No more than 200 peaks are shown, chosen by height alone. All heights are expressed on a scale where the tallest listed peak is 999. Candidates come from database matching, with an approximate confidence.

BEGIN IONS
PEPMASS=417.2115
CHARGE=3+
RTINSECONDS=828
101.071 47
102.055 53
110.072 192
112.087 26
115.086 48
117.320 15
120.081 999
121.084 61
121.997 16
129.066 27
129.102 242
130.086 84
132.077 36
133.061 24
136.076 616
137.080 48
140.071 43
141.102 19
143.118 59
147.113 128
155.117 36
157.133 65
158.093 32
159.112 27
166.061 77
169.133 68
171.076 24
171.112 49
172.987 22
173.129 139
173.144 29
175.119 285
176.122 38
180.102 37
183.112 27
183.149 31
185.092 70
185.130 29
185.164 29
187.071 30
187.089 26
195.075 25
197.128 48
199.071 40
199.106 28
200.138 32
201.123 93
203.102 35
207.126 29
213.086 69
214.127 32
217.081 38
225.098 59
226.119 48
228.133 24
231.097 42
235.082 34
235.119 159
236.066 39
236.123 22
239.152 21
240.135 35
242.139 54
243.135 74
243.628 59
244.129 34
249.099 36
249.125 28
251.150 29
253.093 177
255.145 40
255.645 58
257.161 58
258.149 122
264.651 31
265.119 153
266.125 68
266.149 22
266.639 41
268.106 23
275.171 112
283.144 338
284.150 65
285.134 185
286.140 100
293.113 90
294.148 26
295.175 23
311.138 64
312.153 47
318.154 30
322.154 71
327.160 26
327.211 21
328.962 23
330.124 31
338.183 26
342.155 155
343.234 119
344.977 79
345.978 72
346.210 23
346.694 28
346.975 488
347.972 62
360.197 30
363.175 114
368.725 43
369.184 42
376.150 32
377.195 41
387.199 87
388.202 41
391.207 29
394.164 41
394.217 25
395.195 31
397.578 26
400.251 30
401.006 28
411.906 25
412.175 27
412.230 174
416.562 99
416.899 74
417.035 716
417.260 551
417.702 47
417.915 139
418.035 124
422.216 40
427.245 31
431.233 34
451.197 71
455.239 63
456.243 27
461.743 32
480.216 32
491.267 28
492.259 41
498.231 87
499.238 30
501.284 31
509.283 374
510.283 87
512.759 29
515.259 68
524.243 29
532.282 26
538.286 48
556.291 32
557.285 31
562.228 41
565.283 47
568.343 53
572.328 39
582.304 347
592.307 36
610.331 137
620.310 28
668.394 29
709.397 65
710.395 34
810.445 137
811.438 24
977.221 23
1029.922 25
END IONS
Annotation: y1+ 147.113, y2+ 275.171, y3+ 412.230, y4+ 509.283, y4++ 255.145, y5+ 610.331, y6+ 709.397, y7+ 810.445, b2+ 311.138, y1-H2O+ 129.102, y1-NH3+ 130.086, y2-H2O+ 257.161, y3-H2O+ 394.217, y4-NH3+ 492.259, y6-NH3++ 346.694, a2+ 283.144, internal PHQ 363.175, internal YET-H2O 376.150, internal YET 394.164, immonium Q 101.071, immonium E 102.055, immonium H 110.072, immonium F 120.081, immonium Y 136.076, immonium F 13C 121.084, immonium Y 13C 137.080, a2+ 13C 284.150, y4+ 13C 510.283, y6+ 13C 710.395
Possible identities:
1. FYETVTPHQK (confident, 99%)
Chemical formula: C58H84N14O17; Theoretical neutral mass: 1248.6139 Da; Mass error: -1.0 ppm; Cleavages seen: 8 of 9; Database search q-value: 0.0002; Protein match: serine-type D-Ala-D-Ala carboxypeptidase (VC_A0270, Q9KMQ0); Residues: 279-288; Residues whose order the peaks leave open: F1-Y2

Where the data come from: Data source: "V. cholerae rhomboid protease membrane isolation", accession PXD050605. Material from Vibrio cholerae O1 biovar El Tor str. N16961 was analysed. Sample conditions: strain: N16961; material: membrane fraction; fraction: gel band 10. Proteins were subjected to digestion with trypsin. Data were collected on Orbitrap Fusion Lumos.